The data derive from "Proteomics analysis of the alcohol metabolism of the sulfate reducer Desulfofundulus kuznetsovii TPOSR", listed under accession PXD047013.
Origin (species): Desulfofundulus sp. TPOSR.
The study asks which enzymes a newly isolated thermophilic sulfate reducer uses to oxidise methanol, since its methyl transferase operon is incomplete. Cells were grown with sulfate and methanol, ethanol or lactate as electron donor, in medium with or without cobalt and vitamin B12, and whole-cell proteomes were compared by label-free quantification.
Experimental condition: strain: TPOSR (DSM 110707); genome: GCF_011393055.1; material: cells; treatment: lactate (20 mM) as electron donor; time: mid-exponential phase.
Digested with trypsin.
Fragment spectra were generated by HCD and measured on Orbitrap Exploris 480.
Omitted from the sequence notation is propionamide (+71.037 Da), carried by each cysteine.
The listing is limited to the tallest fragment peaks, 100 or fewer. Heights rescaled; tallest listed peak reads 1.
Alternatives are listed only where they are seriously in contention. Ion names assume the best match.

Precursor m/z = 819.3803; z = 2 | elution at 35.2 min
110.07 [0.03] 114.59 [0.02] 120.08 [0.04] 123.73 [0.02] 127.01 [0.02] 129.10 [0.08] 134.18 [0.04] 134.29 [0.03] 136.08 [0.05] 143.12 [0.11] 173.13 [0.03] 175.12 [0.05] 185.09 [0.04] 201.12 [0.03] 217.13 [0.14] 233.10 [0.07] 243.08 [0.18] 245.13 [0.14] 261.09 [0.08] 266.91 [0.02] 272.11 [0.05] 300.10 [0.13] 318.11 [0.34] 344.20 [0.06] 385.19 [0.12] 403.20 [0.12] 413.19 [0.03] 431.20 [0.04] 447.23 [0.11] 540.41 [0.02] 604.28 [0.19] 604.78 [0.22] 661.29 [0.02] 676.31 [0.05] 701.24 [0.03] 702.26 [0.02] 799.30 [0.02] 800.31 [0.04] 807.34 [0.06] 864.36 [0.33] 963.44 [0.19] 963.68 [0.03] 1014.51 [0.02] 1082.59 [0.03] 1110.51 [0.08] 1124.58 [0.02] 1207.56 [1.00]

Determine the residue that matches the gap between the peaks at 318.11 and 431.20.
The step is 113.09; leucine or isoleucine (L/I) has residue mass 113.08 and matches it.

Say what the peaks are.
m/z 175.12: y1 +R
m/z 447.23: y5
m/z 676.31: y7 +ND
m/z 807.34: y8 +M
m/z 864.36: y9 +G
m/z 963.44: y10 +V
m/z 1110.51: y11 +F
m/z 1207.56: y12 +P
m/z 604.28: y12(2+)
m/z 261.09: b2 +EM
m/z 318.11: b3 +G
m/z 431.20: b4 +I
m/z 243.08: b2-H2O
m/z 300.10: b3-H2O
m/z 413.19: b4-H2O
m/z 233.10: a2
m/z 403.20: a4
m/z 217.13: internal PF-CO
m/z 245.13: internal PF
m/z 344.20: internal PFV
m/z 120.08: imm(F)
m/z 604.78: y12(2+) 13C

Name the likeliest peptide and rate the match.
EMGIPFVGMNDSGGAR
Estimated confidence: 99%

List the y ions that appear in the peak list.
y1, y5, y7, y8, y9, y10, y11 and y12.

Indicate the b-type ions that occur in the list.
b2, b3 and b4.